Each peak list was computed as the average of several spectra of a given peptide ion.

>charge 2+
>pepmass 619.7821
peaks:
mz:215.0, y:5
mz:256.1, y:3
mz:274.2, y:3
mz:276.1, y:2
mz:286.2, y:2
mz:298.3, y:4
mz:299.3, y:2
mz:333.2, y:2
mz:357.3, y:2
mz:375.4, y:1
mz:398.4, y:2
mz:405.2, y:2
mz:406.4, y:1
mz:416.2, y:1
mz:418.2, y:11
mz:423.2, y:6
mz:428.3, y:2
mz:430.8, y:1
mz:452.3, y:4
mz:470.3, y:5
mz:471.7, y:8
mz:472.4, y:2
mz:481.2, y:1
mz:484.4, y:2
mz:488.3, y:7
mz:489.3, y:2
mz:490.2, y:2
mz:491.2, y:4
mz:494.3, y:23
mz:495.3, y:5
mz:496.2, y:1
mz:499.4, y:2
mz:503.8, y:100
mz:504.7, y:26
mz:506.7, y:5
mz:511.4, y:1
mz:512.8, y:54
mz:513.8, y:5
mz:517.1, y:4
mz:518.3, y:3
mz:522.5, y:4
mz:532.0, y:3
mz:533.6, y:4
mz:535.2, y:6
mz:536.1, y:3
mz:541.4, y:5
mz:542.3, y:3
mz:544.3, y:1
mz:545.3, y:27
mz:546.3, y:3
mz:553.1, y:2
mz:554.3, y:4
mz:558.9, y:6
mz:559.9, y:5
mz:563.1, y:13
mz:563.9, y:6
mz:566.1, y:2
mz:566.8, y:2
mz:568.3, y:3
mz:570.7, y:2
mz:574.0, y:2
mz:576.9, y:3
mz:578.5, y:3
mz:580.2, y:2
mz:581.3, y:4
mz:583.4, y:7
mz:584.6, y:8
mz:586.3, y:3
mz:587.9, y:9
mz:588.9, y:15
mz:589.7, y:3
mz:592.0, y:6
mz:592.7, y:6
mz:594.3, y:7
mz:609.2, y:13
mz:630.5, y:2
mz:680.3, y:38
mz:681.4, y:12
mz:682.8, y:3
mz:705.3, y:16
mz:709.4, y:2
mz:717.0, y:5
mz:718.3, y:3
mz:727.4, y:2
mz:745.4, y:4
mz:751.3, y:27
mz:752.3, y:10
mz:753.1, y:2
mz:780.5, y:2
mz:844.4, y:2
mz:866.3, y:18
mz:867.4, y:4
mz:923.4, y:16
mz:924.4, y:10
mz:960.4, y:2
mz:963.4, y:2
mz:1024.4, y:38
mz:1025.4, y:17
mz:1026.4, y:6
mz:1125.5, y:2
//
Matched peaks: y10-18^2 at 503.8; y10^2 at 512.8; y6 at 680.3; y10 at 1024.4; y7 at 751.3; y4 at 494.3; y8 at 866.3; y10+i at 1025.4; y9 at 923.4; y11^2 at 563.1; y5 at 609.2; y6+i at 681.4; y7+i at 752.3; y9+i at 924.4; b5 at 488.3; y3 at 423.2; b5-18 at 470.3; y4+i at 495.3; y8+i at 867.4; b8 at 745.4; y11 at 1125.5; b8-18 at 727.4; y2 at 276.1; b5+i at 489.3; b10 at 963.4
Interpretation: LTTGDAADAM[Oxidation]EK [almost certain]
Mods: oxidation on M10; Chemical formula: C49H83N13O22S; Bonds covered: 10 of 11; Species: Escherichia coli; Order not shown by the fragments: E11-K12

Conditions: The specimen is from Escherichia coli. Fragmentation: CID. Fragment m/z values are accurate only to about 0.5.